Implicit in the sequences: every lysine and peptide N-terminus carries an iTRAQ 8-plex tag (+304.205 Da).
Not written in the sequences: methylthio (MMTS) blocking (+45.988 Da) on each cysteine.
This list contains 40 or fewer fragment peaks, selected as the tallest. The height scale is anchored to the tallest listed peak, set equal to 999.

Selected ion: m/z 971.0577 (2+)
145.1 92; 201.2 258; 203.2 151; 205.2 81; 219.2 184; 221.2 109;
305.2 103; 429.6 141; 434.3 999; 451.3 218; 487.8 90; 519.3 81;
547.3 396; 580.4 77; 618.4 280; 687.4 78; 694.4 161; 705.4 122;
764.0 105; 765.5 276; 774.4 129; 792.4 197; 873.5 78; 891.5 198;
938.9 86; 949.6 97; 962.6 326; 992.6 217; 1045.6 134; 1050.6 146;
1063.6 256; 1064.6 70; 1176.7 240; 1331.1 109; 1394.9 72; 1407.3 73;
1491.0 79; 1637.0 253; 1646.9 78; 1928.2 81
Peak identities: 451.3 is y1 +K, 580.4 is y2 +E, 694.4 is y3 +N, 765.5 is y4 +A, 949.6 is y6 +AI, 1050.6 is y7 +T, 1394.9 is y11, 434.3 is b1 +E, 547.3 is b2 +I, 618.4 is b3 +A, 705.4 is b4 +S, 792.4 is b5 +S, 891.5 is b6 +V, 992.6 is b7 +T, 1063.6 is b8 +A, 1176.7 is b9 +I, 687.4 is b4-H2O, 774.4 is b5-H2O, 873.5 is b6-H2O, 1045.6 is b8-H2O, 519.3 is a2, 1064.6 is b8 isotope
Candidate peptides:
* EIASSVTAIANEK	99%
Modified residues: only the fixed ones; Calculated monoisotopic mass: 1940.1040 Da; Bonds covered: 12 of 12; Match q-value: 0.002; Order not shown by the fragments: none

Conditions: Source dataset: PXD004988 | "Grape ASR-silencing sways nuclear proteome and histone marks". Species: Vitis vinifera. Sample conditions: strain: 41B embryogenic cell line; material: nuclei of embryogenic suspension cells; medium: half-strength MS medium with glycerol, maltose and naphthoxyacetic acid; extract: NaCl fraction (nucleosolic proteins); itraq mix: wild type (4 channels) and VvMSA-RNAi (4 channels). For digestion, trypsin was used. Which instrument? LTQ Orbitrap Velos. Fragment masses are of low resolution, good to about 0.5 m/z.